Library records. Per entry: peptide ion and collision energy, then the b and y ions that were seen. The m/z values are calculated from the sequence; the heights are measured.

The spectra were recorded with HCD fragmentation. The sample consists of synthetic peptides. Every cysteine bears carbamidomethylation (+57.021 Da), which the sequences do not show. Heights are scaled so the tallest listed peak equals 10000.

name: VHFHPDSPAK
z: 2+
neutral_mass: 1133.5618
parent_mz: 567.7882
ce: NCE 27
MZ: [147.113,237.135,315.203,376.190,384.203,402.235,449.725,494.735,518.254,521.262,614.314,733.342,751.373,898.442,988.464]
I: [2500,10000,1700,1200,5498,2700,900,1300,6401,2300,8198,1400,5200,9199,1400]
annotation: ["y1","b2","y3","y7(2+)","b3","y4","y8(2+)","b9(2+)","y9(2+)","b4","y6","b6","y7","y8","b9"]

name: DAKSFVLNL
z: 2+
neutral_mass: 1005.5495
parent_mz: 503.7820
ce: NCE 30
MZ: [132.102,187.071,246.145,315.166,324.671,359.229,402.198,549.267,648.335,761.419,820.493,875.462]
I: [3899,500,4800,600,200,500,500,2100,10000,3601,400,1000]
annotation: ["y1","b2","y2","b3","b6(2+)","y3","b4","b5","b6","b7","y7","b8"]

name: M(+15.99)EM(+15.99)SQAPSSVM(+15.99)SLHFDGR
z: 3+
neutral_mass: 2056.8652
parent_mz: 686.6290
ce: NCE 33
MZ: [175.119,232.140,277.085,316.151,347.167,416.209,424.121,489.727,494.236,511.153,539.261,582.777,626.293,631.295,639.211,674.819,710.338,744.379,817.883,831.411,891.401,978.446,1077.515,1164.547,1251.579,1348.631,1419.669]
I: [900,6099,3101,700,1300,200,2000,300,3000,600,700,1200,1100,5098,800,10000,3201,1300,700,3601,200,2200,300,700,700,1300,200]
annotation: ["y1","y2","b2","y5(2+)","y3","y7(2+)","b3","y8(2+)","y4","b4","y9(2+)","y10(2+)","y11(2+)","y5","b5","y12(2+)","y13(2+)","y6","y15(2+)","y7","y16(2+)","y8","y9","y10","y11","y12","y13"]

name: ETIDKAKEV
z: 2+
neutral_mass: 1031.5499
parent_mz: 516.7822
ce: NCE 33
MZ: [118.086,231.098,247.129,287.682,344.182,345.195,375.224,393.721,401.737,446.261,452.261,458.243,459.209,574.356,587.304,658.341,689.383,786.436,802.467,903.515,915.478]
I: [2446,4363,1277,319,319,1064,3086,851,2979,3298,3511,5640,532,4468,425,2021,10000,1489,6597,958,1809]
annotation: ["y1","b2","y2","y5(2+)","b3","y6(2+)","y3","b7(2+)","y7(2+)","y4","y8(2+)","b8(2+)","b4","y5","b5","b6","y6","b7","y7","y8","b8"]

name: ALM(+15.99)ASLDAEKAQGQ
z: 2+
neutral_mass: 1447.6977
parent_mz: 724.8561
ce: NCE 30
MZ: [147.076,185.128,204.098,332.156,403.194,490.233,531.289,632.796,660.331,718.344,731.368,846.395,918.424,959.479,1046.511,1117.548,1245.614,1264.584]
I: [4700,3401,5098,10000,3799,2200,3799,800,2700,1000,4399,7900,600,4800,6001,6401,1700,700]
annotation: ["y1","b2","y2","y3","y4","b5","y5","y12(2+)","y6","b7","y7","y8","b9","y9","y10","y11","b12","y12"]